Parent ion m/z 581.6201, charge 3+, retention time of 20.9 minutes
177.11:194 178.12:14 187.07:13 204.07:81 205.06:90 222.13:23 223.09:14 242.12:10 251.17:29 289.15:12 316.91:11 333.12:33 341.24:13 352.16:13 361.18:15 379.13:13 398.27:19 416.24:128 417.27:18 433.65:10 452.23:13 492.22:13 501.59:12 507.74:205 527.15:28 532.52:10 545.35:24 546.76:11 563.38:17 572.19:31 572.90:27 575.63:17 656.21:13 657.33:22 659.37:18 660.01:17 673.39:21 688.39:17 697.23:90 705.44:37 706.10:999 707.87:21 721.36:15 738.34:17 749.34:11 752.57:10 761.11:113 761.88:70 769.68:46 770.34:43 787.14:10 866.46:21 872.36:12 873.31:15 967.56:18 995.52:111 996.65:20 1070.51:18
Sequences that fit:
- GFQPSRPTAQQEPDGK [near certain]
Calculated monoisotopic mass: 1741.8384 Da
Bond coverage: 6 of 15
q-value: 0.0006
Protein match: Coatomer subunit beta' (Copb2, O55029)
Residues: 841-856
Organism: Mus musculus
Precursor neutral mass: 1741.838 Da
Order taken from the database: G1-F2, S5-Q11, P13-D14, G15-K16
Annotated peaks: 177.11 a2 | 204.07 y2 | 205.06 b2 | 333.12 b3 | 416.24 y4 | 417.27 y4 13C | 507.74 y14-18^3+ | 545.35 y5 | 657.33 y12^2+ | 697.23 y13-18^2+ or y13-17^2+ | 706.10 y13^2+

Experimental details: Derived from Mus musculus. Conditions of this sample: material: oncogene-expressing (E1A, HRas G12V) mouse embryonic fibroblasts; genotype: control shRNA (Renilla); medium: DMEM with 10% FBS. Digestion protease: trypsin. MS/MS on Orbitrap Eclipse, fragmentation by HCD. Fragment masses are of low resolution, good to about 0.5 m/z.